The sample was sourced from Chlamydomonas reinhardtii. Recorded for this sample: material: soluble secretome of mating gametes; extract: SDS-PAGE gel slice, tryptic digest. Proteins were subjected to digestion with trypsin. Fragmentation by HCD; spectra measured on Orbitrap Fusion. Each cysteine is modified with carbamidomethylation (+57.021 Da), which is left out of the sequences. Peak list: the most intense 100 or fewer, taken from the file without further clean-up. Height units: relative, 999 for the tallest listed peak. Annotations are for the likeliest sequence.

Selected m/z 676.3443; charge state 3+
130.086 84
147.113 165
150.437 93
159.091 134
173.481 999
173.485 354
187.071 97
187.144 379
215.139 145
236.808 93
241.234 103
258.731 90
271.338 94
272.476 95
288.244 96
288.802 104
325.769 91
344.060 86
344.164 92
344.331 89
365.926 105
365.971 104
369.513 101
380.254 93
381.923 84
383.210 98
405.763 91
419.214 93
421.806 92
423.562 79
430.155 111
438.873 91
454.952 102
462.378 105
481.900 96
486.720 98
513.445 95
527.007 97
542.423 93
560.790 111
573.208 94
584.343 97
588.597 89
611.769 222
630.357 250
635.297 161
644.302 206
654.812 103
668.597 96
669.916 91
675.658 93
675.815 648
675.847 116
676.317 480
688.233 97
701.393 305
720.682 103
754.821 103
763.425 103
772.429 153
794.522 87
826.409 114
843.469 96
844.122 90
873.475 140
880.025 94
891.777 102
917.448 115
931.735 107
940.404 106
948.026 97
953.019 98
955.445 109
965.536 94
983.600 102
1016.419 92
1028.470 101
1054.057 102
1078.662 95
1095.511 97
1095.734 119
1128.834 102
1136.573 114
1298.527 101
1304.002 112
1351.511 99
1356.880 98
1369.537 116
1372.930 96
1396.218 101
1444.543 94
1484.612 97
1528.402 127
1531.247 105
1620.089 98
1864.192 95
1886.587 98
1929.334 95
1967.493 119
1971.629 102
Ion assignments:
y1 +K	147.113
y6	630.357
y7 +A	701.393
y8 +A	772.429
y9 +T	873.475
b8	826.409
b9 +E	955.445
y1-NH3	130.086
b3-H2O	383.210
immonium W	159.091
Best hit: WTLAPAGEEQATAAGQQLGK
Match confidence: fairly high, 90%
Mods: none | Precursor mass error: -0.4 ppm | Matched intensity: 12% | Bonds covered: 7 of 19 | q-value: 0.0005 | Taxon: Chlamydomonas reinhardtii | Order not shown by the fragments: W1-E8, Q10-A11, G15-G19